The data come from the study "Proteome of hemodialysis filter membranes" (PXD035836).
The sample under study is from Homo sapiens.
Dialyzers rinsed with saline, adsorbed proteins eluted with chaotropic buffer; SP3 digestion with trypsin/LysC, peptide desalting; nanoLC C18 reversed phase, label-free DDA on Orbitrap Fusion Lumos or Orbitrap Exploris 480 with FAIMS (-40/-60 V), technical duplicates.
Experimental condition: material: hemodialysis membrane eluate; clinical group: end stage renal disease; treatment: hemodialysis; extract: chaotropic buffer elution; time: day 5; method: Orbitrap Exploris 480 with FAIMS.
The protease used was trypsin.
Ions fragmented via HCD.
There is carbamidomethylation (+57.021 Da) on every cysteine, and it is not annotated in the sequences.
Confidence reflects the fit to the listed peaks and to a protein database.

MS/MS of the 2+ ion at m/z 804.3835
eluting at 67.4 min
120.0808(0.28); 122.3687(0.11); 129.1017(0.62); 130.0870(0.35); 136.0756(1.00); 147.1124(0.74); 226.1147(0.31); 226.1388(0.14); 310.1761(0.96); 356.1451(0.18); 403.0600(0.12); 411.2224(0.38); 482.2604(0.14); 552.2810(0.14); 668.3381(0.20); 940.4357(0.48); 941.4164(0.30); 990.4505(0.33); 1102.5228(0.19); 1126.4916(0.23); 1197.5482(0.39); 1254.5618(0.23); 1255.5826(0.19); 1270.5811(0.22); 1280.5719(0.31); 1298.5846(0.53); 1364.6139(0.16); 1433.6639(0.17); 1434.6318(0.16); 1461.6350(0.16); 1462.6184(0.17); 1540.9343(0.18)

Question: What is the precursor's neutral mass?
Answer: 1606.752 Da; that is (m/z − 1.00728) times 2.

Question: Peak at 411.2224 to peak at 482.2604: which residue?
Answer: Observed 71.0380, residue mass 71.0371, matched to alanine (A).

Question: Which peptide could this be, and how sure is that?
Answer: GSVDFYRDWATYK 99%

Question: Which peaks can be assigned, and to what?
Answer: imm. F 120.08; y1-H2O 129.10; y1-NH3 130.09; imm. Y 136.08; y1 147.11; b3-H2O 226.11; y2 310.18; y3 411.22; y4 482.26; y5 668.34; y8 1102.52; b9 1126.49; a11 1270.58; b11-H2O 1280.57; b11 1298.58; y10 1364.61; b12 1461.64

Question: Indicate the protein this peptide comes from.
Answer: Ficolin-2 (FCN2, Q15485), residues 151 to 163.

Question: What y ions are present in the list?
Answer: y1, y2, y3, y4, y5, y8 and y10.

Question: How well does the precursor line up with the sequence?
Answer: Taking 804.3781 as the calculated m/z, the error equals +6.7 ppm.

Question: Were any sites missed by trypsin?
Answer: 1 altogether: after R7.